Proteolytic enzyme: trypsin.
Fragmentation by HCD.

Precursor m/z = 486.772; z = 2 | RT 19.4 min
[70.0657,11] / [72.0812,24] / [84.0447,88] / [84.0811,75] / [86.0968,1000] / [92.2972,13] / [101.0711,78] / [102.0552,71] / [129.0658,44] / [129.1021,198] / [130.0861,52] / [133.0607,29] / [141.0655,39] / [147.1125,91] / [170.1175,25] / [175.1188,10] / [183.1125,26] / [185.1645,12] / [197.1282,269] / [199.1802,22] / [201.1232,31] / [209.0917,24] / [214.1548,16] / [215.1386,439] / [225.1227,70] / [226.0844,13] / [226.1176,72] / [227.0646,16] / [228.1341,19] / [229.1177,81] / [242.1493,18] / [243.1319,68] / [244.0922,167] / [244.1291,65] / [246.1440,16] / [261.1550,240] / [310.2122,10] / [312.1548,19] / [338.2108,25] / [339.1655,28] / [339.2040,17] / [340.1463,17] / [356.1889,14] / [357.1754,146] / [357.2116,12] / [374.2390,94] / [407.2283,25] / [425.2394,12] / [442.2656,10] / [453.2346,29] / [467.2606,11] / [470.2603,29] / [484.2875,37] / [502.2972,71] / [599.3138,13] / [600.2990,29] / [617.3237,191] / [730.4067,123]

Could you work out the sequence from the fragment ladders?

The precursor ion (m/z 486.772, charge 2+) has a neutral mass of 971.529 Da.

From a start of water plus a proton (19.018), the y ions read from the C-terminal end:
y1 147.1125: +128.0947 = K
y2 261.1550: +114.0425 = N
y3 374.2390: +113.0840 = L/I
y4 502.2972: +128.0582 = Q
y5 617.3237: +115.0265 = D
y6 730.4067: +113.0830 = L/I
Going from the last y ion to the whole peptide (MH+): 242.13 = a gap, perhaps E + L/I, or K + N

What the steps support is <gap 242.13>LDQLNK; they leave the rest open. L is written for L/I.

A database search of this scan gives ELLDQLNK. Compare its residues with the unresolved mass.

242.13 = EL (calculated 242.127)
Total: 971.529 Da calculated, 971.529 Da from the precursor.

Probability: 0.99
Peak assignments: Imm-E-H2O 84.0447 | Imm-K-NH3 84.0811 | Imm-L/I 86.0968 | Imm-Q 101.0711 | a1 102.0552 | y1-H2O 129.1021 | y1-NH3 130.0861 | y1 147.1125 | internal-LD-CO 201.1232 | internal-QL-CO 214.1548 | a2 215.1386 | b2-H2O 225.1227 | internal-LN 228.1341 | internal-LD 229.1177 | internal-QL 242.1493 | b2 243.1319 | internal-DQ 244.0922 | y2-NH3 244.1291 | y2 261.1550 | internal-QLN 356.1889 | internal-LDQ 357.1754 | y3-NH3 357.2116 | y3 374.2390 | b4-H2O 453.2346 | internal-LLDQ 470.2603 | y4-H2O 484.2875 | y4 502.2972 | y5-NH3 600.2990 | y5 617.3237 | y6 730.4067